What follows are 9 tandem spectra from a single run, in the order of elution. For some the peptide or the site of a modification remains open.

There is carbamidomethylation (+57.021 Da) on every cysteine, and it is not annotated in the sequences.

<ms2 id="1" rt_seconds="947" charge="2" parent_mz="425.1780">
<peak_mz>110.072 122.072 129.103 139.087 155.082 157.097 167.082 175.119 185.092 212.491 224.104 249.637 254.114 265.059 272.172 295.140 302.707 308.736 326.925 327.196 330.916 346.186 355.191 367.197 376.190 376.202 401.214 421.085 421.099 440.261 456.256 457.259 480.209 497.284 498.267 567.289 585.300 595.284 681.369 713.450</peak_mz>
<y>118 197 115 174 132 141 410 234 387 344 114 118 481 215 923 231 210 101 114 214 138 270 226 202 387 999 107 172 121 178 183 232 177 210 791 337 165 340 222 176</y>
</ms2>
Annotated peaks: y1 (175.119), y2 (272.172), y3 (401.214), y4 (498.267), y4++ (249.637), y5 (585.300), b2 (265.059), y5-H2O (567.289), b2-H3PO4 (167.082), b3-H3PO4 (254.114), b5-H3PO4 (480.209), prec-H3PO4++ (376.190), internal PS-CO (157.097), internal PS (185.092)
First choice: S(+79.97)PSPEPR (fairly confident); alternatively SPS(+79.97)PEPR (doubtful)
Localization is not certain.
Protein match: Tight junction protein 2 (TJP2, Q9UDY2)

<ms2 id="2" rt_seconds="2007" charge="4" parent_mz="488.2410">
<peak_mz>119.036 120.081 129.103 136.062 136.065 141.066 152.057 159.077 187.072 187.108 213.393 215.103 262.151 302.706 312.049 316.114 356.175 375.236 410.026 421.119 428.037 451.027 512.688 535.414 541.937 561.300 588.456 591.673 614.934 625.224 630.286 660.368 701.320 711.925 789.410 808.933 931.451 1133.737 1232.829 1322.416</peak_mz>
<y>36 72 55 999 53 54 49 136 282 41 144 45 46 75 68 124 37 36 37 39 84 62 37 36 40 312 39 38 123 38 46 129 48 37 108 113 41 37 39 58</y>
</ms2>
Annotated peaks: none made
First choice: unidentified
Part of the spectrum fits: GEEVGELSR/2 at m/z 488.24, with b2 (187.072), y2 (262.151), b3 (316.114), y3 (375.236), y5 (561.300), y6 (660.368), y7 (789.410)

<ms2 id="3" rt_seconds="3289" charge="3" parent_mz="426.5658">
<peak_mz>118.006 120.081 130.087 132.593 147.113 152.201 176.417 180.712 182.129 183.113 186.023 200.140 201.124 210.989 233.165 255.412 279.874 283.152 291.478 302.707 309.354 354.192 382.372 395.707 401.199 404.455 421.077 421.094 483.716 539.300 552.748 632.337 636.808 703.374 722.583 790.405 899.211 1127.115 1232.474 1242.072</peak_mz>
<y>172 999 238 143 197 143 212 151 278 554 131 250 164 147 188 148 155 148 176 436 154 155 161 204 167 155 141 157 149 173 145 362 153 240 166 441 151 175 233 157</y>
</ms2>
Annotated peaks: y1 (147.113), y5 (632.337), y6 (703.374), y7 (790.405), y7++ (395.707), y1-NH3 (130.087), a2 (200.140), Imm-F (120.081)
First choice: QVLFSADDRVK (leaning)

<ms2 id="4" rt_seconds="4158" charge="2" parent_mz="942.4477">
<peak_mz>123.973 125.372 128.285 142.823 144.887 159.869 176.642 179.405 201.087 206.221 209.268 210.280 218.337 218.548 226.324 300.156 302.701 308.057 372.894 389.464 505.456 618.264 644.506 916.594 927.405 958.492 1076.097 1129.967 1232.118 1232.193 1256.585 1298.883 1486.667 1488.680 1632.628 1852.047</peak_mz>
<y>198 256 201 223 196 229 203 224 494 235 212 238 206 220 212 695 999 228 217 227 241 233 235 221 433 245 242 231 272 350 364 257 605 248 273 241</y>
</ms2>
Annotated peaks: y7 (927.405), b2 (201.087), b3 (300.156)
First choice: AEVVETTQVYTEEETR (tentative)

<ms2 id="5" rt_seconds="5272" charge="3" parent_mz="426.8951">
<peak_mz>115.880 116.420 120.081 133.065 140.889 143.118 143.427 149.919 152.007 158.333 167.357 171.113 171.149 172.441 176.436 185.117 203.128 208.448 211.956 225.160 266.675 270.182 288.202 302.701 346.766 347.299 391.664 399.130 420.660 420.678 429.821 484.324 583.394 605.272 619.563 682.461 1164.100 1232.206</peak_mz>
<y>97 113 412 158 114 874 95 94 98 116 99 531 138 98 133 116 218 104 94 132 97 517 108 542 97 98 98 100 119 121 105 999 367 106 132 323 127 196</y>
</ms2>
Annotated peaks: none made
First choice: none found

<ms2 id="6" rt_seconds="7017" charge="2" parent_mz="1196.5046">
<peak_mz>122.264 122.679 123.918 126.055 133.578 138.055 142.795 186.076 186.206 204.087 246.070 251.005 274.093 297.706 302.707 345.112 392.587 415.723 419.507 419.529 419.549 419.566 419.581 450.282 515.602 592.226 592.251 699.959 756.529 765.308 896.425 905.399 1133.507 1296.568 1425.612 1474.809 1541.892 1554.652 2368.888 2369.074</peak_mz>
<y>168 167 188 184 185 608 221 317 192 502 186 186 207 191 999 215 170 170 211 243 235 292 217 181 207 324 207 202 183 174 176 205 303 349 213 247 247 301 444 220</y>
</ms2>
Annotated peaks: y8 (905.399), y10 (1133.507), y11 (1296.568), y12 (1425.612), y13 (1554.652)
First choice: VWTS(+79.97)GQVEEYDLDADDINSR (tentative); alternatively VWT(+79.97)SGQVEEYDLDADDINSR (doubtful)
Localization is not certain.
Protein match: Aquaporin-1 (AQP1, P29972)

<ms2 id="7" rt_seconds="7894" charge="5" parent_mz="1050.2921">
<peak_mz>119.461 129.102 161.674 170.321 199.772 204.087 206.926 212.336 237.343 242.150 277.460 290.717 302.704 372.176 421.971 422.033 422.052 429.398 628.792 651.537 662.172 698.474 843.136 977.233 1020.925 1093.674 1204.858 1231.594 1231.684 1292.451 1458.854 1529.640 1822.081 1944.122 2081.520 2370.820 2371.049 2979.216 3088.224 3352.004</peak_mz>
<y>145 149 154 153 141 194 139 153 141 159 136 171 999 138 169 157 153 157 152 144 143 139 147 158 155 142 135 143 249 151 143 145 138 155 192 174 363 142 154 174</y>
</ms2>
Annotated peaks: none made
First choice: no peptide assigned

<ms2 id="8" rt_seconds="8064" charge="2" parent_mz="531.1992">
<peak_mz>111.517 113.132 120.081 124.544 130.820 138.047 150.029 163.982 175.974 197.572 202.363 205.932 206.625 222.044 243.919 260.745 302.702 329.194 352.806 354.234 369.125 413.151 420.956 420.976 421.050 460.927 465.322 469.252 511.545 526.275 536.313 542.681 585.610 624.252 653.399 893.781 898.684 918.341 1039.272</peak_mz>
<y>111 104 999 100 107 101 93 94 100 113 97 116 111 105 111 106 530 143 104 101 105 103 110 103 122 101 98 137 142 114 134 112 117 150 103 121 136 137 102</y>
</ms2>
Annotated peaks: y3 (329.194), y5 (624.252), y5-H3PO4 (526.275)
First choice: RGS(+79.97)GQS(+79.97)GPR (doubtful)

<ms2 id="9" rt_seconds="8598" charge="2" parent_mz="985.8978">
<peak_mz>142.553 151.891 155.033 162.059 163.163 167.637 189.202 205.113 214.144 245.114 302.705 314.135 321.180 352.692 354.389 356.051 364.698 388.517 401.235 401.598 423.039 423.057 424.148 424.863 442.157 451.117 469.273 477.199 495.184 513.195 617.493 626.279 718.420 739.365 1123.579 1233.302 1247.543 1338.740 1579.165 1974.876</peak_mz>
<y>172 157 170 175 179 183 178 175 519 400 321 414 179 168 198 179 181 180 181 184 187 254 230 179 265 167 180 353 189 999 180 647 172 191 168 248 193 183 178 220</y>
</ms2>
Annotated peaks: y2 (245.114), b4 (442.157), b5 (513.195), b6 (626.279), b7 (739.365), y3-H3PO4 (314.135), y4-H3PO4 (477.199), y11-H3PO4 (1247.543), b4-H2O (424.148), b5-H2O (495.184)
First choice: (-17.03)-QNSEALIANDELDYS(+79.97)PE (fairly confident)
Protein match: Solute carrier family 7 member 14 (SLC7A14, Q8TBB6)

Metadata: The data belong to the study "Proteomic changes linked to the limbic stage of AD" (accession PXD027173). The sample was taken from Homo sapiens. The sample: material: brain tissue, CA1 field of hippocampus; clinical group: Alzheimer's disease (Braak stage III-IV); extract: Fe(III)-IMAC phosphopeptide enrichment. Peptides were produced with trypsin as the protease. MS2 spectra: HCD, acquired on Q Exactive HF.